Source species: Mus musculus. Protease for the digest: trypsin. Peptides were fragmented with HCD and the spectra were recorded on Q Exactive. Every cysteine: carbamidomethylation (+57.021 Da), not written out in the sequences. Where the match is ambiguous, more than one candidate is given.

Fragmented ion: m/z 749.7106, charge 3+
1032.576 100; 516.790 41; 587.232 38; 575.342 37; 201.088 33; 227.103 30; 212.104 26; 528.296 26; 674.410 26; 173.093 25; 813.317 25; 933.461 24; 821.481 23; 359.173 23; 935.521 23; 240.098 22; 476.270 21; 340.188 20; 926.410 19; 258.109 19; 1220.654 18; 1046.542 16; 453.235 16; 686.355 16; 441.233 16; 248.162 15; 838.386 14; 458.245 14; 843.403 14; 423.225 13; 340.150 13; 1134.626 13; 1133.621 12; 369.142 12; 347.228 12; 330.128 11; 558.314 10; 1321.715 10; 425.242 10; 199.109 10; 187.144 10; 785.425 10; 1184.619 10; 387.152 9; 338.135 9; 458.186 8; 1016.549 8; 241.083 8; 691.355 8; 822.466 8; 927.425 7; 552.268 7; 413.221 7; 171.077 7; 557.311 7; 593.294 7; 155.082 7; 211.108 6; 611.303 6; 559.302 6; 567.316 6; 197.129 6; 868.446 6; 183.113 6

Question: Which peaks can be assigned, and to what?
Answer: a2 (173.093); int. TP (199.109); b2 (201.088); int. PN (212.104); int. EP (227.103); int. EQ-H2O (240.098); y2 (248.162); int. EQ (258.109); b3 (330.128); int. PEL (340.188); y3 (347.228); int. PNF (359.173); int. EEQ-H2O (369.142); int. EEQ (387.152); int. PELT (441.233); b4 (458.186); y4 (476.270); y9²⁺ (516.790); int. PNFVV (557.311); y5-NH3 (558.314); y10²⁺ (567.316); y5 (575.342); b5 (587.232); y6 (674.410); int. PNFVVE (686.355); b7 (813.317); y7 (821.481); b8 (926.410); y8 (935.521); y9 (1032.576); y10 (1133.621); y10 iso1 (1134.626); y11 (1220.654); y12 (1321.715)

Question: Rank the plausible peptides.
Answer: AEEQEPELTSTPNFVVEVTK (prob. 0.99)